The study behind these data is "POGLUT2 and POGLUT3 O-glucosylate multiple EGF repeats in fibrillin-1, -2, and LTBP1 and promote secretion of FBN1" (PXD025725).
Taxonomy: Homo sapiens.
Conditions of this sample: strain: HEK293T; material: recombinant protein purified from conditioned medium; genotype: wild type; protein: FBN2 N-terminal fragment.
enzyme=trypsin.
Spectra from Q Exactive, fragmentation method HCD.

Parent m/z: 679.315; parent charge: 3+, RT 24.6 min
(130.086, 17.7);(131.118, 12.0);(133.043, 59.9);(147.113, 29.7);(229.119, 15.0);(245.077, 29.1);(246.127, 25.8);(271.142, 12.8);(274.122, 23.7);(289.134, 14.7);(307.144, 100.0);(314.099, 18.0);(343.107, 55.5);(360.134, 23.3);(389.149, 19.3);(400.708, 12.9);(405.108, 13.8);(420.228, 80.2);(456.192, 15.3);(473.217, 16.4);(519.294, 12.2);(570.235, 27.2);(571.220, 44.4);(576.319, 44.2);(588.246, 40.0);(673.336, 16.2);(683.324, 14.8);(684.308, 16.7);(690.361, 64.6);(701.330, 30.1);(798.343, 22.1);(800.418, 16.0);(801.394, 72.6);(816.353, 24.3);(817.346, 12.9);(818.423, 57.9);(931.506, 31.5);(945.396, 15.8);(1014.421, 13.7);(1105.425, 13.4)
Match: QAC[Carbamidomethyl]IDIDEC[Carbamidomethyl]IQNGVLC[Carbamidomethyl]K
Reliability: near certain, 99%
Elemental formula: C82H138N24O30S3
Monoisotopic mass: 2034.9173 Da
Bonds covered: 14 of 16
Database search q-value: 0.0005
Residues whose order the peaks leave open: Q1-C3
Annotation: 307.14 [y2], 420.23 [y3], 801.39 [y7-NH3], 690.36 [y6], 133.04 [immonium C(cam)], 818.42 [y7], 343.11 [b3-NH3], 571.22 [b5-NH3], 576.32 [y5], 588.25 [b5], 931.51 [y8], 701.33 [b6], 147.11 [y1], 245.08 [int. DE], 570.24 [b5-H2O], 246.13 [int. C[Carbamidomethyl]I-CO], 816.35 [b7], 274.12 [int. C[Carbamidomethyl]I], 360.13 [b3], 798.34 [b7-H2O], 389.15 [int. C[Carbamidomethyl]ID], 130.09 [y1-NH3], 684.31 [b6-NH3], 473.22 [b4], 673.34 [y6-NH3], 945.40 [b8], 456.19 [b4-NH3], 229.12 [int. ID], 683.32 [b6-H2O], 289.13 [y2-H2O], 405.11 [int. DEC[Carbamidomethyl]], 1105.43 [b9], 271.14 [int. NGV], 519.29 [y4]